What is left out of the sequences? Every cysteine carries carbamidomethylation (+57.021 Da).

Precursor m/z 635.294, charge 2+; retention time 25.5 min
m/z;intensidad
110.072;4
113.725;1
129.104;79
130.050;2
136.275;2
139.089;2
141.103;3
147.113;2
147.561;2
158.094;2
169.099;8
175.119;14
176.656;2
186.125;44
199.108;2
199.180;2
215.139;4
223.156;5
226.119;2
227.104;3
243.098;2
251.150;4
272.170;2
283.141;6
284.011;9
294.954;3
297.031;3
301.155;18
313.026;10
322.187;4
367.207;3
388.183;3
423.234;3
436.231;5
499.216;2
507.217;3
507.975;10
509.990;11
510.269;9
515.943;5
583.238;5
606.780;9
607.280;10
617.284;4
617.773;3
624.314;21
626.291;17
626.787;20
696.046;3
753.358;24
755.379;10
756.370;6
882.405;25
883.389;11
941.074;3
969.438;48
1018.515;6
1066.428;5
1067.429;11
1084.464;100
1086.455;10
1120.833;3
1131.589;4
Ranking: {"GKN[Deamidated]SEENSTFR": 0.99}
Theoretical neutral mass: 1268.5633 Da
Intensity explained: 61%
Bonds covered: 10 of 10
From protein: Protocadherin beta-11 (PCDHB11, Q9Y5F2)
Organism: Homo sapiens
Observed mass: 1268.573 Da
Residues whose order the peaks leave open: none
What each peak is: y1-NH3 158.094 | b2-NH3 169.099 | y1 175.119 | b2 186.125 | b3-H2O 283.141 | b3 301.155 | y2 322.187 | b4 388.183 | y3 423.234 | b5-H2O 499.216 | y4 510.269 | y10(2+) 606.780 | y5-NH3 607.280 | y5 624.314 | precursor-H2O(2+) 626.291 | precursor-NH3(2+) 626.787 | y6 753.358 | y7 882.405 | y8 969.438 | y9-H2O 1066.428 | y9-NH3 1067.429 | y9 1084.464

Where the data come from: The origin of the sample is Homo sapiens. The method of fragmentation was HCD.